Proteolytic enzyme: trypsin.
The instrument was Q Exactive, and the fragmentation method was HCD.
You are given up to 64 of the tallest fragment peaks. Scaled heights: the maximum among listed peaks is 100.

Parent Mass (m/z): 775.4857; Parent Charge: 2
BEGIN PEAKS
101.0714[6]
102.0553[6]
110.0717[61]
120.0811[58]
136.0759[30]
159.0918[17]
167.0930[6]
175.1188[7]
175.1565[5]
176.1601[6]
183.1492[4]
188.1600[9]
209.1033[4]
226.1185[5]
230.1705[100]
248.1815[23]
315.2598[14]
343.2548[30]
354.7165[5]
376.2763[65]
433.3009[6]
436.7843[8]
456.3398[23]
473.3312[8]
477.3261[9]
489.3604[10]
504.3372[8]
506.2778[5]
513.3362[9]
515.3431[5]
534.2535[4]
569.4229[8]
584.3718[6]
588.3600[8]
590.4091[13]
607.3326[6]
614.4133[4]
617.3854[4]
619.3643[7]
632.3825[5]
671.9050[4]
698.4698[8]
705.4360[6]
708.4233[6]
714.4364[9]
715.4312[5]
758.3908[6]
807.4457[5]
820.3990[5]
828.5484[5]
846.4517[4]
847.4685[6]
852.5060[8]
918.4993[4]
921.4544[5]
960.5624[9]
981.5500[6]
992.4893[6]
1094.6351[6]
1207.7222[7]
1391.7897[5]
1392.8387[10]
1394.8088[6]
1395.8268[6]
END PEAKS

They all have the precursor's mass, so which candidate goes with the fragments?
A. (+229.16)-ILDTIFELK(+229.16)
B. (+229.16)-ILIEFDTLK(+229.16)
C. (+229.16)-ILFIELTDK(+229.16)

Option B, (+229.16)-ILIEFDTLK(+229.16). b and y ions matched in the spectrum: 6 for A, 13 for B and 6 for C.

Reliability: almost certain
Annotated peaks: imm. E (102.0553), imm. F (120.0811), intact tag (230.1705), a1 (315.2598), b1 (343.2548), y1 (376.2763), b2 (456.3398), y2 (489.3604), b3 (569.4229), y3 (590.4091), b4 (698.4698), y4 (705.4360), y5 (852.5060), b6 (960.5624), y6 (981.5500), y7 (1094.6351), y8 (1207.7222)